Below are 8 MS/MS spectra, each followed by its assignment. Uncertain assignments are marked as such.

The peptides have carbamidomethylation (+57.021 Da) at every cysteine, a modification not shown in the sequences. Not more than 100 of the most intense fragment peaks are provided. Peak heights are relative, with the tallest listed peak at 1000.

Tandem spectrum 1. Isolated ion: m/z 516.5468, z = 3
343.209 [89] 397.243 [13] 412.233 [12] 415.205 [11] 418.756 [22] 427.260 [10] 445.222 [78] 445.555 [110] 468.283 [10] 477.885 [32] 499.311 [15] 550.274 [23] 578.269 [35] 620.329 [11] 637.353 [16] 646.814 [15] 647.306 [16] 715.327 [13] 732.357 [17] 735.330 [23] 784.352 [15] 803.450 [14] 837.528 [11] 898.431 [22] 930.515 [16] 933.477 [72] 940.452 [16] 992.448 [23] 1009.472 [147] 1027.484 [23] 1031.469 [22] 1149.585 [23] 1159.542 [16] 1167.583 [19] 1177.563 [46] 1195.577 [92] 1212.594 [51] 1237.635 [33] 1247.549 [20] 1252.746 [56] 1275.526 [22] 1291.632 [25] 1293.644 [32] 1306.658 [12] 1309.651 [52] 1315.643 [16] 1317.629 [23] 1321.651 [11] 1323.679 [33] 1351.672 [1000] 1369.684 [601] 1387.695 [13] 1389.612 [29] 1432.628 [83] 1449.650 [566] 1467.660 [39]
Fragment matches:
343.209	y3
415.205	b5
578.269	b6
715.327	b7
412.233	y4-H3PO4
735.330	y6-H3PO4
784.352	b8-H3PO4
940.452	b9-H3PO4
1275.526	b12-H3PO4
550.274	a6
Potential peptides:
  RGGSGYHS(+79.97)RS(+79.97)PAR | 0.90

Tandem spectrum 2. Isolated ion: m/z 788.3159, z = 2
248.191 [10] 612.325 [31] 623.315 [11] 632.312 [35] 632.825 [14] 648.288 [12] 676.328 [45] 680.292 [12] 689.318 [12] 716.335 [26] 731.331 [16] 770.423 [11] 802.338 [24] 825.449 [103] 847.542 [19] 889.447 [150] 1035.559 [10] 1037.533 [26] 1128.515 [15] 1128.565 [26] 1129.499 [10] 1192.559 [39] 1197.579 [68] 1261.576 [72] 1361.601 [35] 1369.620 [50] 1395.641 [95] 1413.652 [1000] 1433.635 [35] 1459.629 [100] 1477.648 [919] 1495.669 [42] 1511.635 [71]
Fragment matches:
676.328	y5
889.447	y7
1192.559	y10
680.292	y11^2
612.325	y5-CH4SO
825.449	y7-CH4SO
1261.576	y11-H3PO4
802.338	b8-H3PO4
Potential peptides:
  TDS(+79.97)TSDGRPAWM(+15.99)R | 0.45
  T(+79.97)DSTSDGRPAWM(+15.99)R | 0.40
Positional isomers that this scan does not fully resolve.

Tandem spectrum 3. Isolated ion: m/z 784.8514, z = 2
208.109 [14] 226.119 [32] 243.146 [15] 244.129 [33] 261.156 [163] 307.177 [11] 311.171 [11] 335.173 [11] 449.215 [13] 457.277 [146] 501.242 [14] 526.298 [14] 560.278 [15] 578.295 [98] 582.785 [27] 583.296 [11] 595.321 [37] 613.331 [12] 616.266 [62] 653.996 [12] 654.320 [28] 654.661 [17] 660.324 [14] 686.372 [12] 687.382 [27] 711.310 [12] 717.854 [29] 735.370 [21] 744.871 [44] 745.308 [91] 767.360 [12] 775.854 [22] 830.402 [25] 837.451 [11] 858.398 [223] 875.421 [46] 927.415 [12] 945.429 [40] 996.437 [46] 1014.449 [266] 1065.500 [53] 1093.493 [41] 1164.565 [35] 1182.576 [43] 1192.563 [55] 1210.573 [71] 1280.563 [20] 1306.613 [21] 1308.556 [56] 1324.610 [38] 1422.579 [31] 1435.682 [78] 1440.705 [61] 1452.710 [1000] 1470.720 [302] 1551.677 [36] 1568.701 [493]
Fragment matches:
261.156	y2
457.277	y4
711.310	y6
501.242	b4
616.266	b5
745.308	b6
858.398	b7
945.429	b8
1308.556	b11
1422.579	b12
243.146	y2-H2O
244.129	y2-NH3
526.298	y5-H3PO4
613.331	y6-H3PO4
927.415	b8-H2O
1014.449	b9-H3PO4
1210.573	b11-H3PO4
1324.610	b12-H3PO4
830.402	a7
775.854	precursor-H2O^2
1568.701	precursor
311.171	int. PVN
Potential peptides:
  RSQEDEISS(+79.97)PVNK | 0.99

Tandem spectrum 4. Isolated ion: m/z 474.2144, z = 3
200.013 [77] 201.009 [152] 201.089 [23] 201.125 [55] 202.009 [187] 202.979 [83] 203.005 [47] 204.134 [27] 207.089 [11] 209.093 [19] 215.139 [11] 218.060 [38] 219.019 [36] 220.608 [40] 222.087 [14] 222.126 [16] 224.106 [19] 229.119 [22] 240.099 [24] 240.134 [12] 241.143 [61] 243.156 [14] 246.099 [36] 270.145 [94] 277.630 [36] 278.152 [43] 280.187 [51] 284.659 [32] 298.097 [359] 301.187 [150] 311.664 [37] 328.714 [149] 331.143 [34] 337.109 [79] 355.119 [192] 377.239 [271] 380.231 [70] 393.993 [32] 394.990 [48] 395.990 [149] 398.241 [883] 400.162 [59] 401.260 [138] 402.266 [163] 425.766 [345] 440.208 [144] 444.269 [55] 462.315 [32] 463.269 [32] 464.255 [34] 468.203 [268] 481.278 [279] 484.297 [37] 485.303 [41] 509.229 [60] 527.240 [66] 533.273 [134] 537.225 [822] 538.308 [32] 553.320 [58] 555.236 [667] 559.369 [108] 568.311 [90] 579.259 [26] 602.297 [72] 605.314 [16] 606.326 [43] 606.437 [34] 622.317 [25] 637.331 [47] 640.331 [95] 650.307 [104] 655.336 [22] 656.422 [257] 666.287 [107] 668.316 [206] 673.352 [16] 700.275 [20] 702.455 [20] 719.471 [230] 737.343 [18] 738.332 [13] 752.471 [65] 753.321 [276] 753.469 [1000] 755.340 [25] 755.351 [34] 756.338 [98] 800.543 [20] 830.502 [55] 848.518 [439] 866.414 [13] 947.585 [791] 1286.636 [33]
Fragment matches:
204.134	y2
301.187	y3
398.241	y4
579.259	y5
666.287	y6
753.321	y7
298.097	b2
355.119	b3
468.203	b4
555.236	b5
668.316	b6
755.351	b7
380.231	y4-H2O
481.278	y5-H3PO4
241.143	y5-H3PO4^2
568.311	y6-H3PO4
284.659	y6-H3PO4^2
655.336	y7-H3PO4
337.109	b3-H2O
537.225	b5-H2O
650.307	b6-H2O
737.343	b7-H2O
440.208	a4
527.240	a5
201.125	int. LS
218.060	int. CG
331.143	int. CGL
Potential peptides:
  HCGLSLSST(+79.97)PPGK | 0.98

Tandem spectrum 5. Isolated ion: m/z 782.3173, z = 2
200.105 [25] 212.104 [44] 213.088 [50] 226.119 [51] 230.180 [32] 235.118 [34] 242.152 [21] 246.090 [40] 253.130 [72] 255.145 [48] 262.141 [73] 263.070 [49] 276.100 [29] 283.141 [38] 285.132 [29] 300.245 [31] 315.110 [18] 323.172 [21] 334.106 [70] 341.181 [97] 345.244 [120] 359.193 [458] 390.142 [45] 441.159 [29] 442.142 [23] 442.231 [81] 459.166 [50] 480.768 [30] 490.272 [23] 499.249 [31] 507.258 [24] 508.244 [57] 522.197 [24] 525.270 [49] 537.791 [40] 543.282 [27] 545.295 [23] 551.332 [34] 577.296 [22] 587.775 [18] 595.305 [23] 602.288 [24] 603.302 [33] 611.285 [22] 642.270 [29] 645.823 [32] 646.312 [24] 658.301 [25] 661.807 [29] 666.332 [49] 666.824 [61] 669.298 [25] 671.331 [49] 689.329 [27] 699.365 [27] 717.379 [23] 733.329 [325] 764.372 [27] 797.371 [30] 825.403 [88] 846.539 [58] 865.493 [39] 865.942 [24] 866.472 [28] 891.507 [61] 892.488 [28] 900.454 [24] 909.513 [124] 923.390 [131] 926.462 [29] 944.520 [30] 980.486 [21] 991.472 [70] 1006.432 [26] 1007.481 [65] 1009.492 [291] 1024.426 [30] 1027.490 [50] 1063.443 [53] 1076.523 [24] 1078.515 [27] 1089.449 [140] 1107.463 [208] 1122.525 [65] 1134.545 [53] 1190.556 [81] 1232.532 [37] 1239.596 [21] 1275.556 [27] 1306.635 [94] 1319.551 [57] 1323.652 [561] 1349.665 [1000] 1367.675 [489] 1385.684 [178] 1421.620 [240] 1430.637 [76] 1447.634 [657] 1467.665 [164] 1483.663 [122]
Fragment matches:
262.141	y2
359.193	y3
797.371	y6
1007.481	y8
276.100	b3
390.142	b4
923.390	b8
1024.426	b9
341.181	y3-H2O
442.231	y4-H3PO4
522.197	y4-H2O
543.282	y5-H3PO4
699.365	y6-H3PO4
909.513	y8-H3PO4
1076.523	y9-H3PO4
1190.556	y10-H3PO4
459.166	b5-H3PO4
669.298	b7-H3PO4
825.403	b8-H3PO4
926.462	b9-H3PO4
1006.432	b9-H2O
1107.463	b10-H3PO4
1319.551	b12-H3PO4
733.329	precursor-H3PO4^2
Potential peptides:
  SGMNS(+79.97)PLRTT(+79.97)PDK | 0.99

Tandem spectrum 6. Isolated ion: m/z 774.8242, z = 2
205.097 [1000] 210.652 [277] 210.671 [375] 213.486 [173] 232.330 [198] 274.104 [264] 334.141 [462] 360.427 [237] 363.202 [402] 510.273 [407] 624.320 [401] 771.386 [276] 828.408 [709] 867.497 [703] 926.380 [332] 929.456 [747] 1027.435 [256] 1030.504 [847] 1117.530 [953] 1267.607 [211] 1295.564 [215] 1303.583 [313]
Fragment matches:
926.380	y7
1027.435	y8
205.097	b2
334.141	b3
363.202	y3-H3PO4
510.273	y4-H3PO4
624.320	y5-H3PO4
771.386	y6-H3PO4
828.408	y7-H3PO4
929.456	y8-H3PO4
1030.504	y9-H3PO4
1117.530	y10-H3PO4
1303.583	y12-H3PO4
274.104	int. GES
Potential peptides:
  FGESTTGFNFS(+79.97)FK | 0.99

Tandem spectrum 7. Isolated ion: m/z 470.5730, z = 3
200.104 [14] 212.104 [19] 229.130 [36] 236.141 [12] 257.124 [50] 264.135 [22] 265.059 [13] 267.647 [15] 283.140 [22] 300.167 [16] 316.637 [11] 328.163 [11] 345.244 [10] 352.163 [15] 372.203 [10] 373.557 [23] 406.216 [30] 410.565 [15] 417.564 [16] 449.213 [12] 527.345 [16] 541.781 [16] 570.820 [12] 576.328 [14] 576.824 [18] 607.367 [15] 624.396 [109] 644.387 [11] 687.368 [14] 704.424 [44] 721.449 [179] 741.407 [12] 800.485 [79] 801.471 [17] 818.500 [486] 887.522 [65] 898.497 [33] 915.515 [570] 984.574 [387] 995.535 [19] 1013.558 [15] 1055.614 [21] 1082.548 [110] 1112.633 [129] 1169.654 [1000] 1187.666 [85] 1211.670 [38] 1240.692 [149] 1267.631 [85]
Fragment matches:
527.345	y4
624.396	y5
721.449	y6
818.500	y7
1082.548	y9
541.781	y9^2
1267.631	y12
200.104	b3
257.124	b4
328.163	b5
607.367	y5-NH3
704.424	y6-NH3
801.471	y7-NH3
887.522	y8-H3PO4
984.574	y9-H3PO4
1055.614	y10-H3PO4
1112.633	y11-H3PO4
1169.654	y12-H3PO4
1240.692	y13-H3PO4
229.130	a4
300.167	a5
265.059	int. PS(+79.97)
283.140	int. GGAP
644.387	int. PPPPVR
Potential peptides:
  AAGGAPS(+79.97)PPPPVRR | 0.99

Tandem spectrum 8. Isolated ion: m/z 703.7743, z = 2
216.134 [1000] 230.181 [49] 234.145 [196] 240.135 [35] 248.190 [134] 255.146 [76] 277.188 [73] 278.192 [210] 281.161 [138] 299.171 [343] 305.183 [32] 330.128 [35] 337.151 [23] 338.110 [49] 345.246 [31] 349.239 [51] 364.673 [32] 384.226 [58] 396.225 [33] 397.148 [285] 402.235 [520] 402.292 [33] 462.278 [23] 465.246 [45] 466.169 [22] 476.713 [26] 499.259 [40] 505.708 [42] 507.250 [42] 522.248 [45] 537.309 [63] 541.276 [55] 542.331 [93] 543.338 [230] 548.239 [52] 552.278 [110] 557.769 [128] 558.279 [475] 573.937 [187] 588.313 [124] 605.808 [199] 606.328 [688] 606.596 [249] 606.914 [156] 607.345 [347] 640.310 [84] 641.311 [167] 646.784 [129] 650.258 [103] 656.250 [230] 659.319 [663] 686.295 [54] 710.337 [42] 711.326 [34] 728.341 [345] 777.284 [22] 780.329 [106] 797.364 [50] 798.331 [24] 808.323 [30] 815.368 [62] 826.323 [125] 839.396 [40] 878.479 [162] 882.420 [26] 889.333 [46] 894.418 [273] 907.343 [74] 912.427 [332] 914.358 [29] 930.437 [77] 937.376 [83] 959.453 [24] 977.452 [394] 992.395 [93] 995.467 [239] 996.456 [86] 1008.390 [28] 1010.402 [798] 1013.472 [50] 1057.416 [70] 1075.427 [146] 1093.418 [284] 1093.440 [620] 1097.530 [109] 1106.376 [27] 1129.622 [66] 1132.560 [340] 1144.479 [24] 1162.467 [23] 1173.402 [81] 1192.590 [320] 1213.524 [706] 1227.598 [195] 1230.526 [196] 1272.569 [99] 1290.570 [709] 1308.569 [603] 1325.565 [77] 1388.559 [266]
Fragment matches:
234.145	y2
305.183	y3
402.235	y4
659.319	y6
826.323	y7
1010.402	y9
505.708	y9^2
216.134	b2
397.148	b3
1173.402	b10
384.226	y4-H2O
641.311	y6-H2O
728.341	y7-H3PO4
364.673	y7-H3PO4^2
815.368	y8-H3PO4
912.427	y9-H3PO4
992.395	y9-H2O
1093.440	y10-H3PO4
299.171	b3-H3PO4
396.225	b4-H3PO4
650.258	b6-H3PO4
907.343	b8-H3PO4
1075.427	b10-H3PO4
1162.467	b11-H3PO4
Potential peptides:
  SKT(+79.97)PSS(+79.97)PCPASK | 0.55
  S(+79.97)KTPSS(+79.97)PCPASK | 0.45
Positional isomers that this scan does not fully resolve.

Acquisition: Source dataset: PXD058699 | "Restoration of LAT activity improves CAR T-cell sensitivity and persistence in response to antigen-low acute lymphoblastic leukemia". The sample comes from Homo sapiens. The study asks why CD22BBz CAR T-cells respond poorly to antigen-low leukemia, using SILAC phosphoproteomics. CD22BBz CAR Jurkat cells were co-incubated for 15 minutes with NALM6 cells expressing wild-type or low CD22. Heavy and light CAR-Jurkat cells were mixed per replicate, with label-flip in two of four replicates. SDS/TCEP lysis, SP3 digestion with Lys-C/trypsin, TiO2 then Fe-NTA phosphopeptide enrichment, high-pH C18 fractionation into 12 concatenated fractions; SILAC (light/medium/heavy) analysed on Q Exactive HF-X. Proteins were subjected to digestion with trypsin. Which instrument? Q Exactive HF-X. Multiply charged fragments may be listed at their singly charged m/z, since the data were charge-deconvoluted.